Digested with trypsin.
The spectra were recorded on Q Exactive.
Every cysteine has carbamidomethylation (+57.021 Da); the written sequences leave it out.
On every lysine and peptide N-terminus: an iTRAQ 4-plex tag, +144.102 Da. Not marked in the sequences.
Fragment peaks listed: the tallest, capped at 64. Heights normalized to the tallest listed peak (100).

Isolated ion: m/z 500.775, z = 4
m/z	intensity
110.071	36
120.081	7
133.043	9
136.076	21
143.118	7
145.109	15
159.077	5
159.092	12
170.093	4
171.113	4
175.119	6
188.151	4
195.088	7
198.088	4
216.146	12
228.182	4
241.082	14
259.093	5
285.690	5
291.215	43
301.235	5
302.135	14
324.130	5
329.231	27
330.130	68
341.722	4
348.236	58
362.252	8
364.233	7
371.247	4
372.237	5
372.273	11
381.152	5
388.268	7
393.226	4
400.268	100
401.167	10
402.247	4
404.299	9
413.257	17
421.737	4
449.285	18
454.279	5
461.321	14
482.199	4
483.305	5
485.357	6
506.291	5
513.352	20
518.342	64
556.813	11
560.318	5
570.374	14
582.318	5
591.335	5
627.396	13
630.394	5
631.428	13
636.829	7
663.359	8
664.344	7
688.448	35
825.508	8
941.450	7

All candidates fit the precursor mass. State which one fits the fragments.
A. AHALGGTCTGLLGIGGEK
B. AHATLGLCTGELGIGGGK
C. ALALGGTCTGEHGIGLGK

Option C. Matched b and y fragment ions: 2 for A, 3 for B and 17 for C.

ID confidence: near certain
Peak assignments: 291.22 = y1 | 348.24 = y2 | 461.32 = y3 | 518.34 = y4 | 631.43 = y5 | 688.45 = y6 | 825.51 = y7 | 413.26 = y7++ | 506.29 = y9++ | 556.81 = y10++ | 636.83 = y11++ | 216.15 = b1 | 329.23 = b2 | 400.27 = b3 | 513.35 = b4 | 570.37 = b5 | 627.40 = b6 | 188.15 = a1 | 301.24 = a2 | 372.27 = a3 | 485.36 = a4 | 143.12 = LG-CO internal | 159.08 = GT internal | 171.11 = LG internal | 195.09 = HG internal | 324.13 = GEH internal | 381.15 = GEHG internal | 110.07 = H immonium | 133.04 = C(cam) immonium | 145.11 = whole tag